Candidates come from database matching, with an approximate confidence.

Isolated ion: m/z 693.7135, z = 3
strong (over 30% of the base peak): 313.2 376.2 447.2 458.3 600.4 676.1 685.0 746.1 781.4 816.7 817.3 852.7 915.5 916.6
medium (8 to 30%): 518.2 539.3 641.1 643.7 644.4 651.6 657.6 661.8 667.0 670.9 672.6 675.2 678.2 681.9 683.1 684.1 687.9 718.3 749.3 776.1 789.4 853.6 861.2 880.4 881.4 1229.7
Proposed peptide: [+229.1629]-C[+57.0215]DVIVVGGGISGM[+15.9949]AAAK[+229.1629]
Assignment confidence: fairly confident, 90%
Alternative assignments: none
Elemental formula: C83[13C]8H157N21[15N]2O27S2; Precursor error: -4.0 ppm; Matched intensity: 55%; Organism: Rattus norvegicus; Neutral mass: 2078.119 Da; Stretches of unproven order: C1-I4, G7-I10
Marked peaks:
y1 376.2
y2 447.2
y3 518.2
y7 880.4
y13^2+ 681.9
b6 915.5
b6^2+ 458.3
b10^2+ 600.4
b11^2+ 643.7
b12^2+ 672.6
b13^2+ 746.1
b14^2+ 781.4
b15^2+ 816.7
b16^2+ 852.7
y5-H2O 718.3
parent-H2O^3+ 687.9
b6 iso1 916.6

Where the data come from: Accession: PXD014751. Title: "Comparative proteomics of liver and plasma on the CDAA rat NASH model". The sample was obtained from Rattus norvegicus. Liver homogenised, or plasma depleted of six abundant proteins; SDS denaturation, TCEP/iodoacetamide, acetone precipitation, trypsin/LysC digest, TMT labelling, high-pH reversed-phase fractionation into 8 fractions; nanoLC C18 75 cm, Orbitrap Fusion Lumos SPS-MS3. Conditions of this sample: strain: Han Wistar (RjHan:WI); time: 12 weeks on diet; diet: CDAA and CSAA animals mixed in one TMT plex. Proteins were digested with trypsin. Fragmentation: CID; instrument: Orbitrap Fusion Lumos. MS2 resolution: low (0.5 m/z tolerance).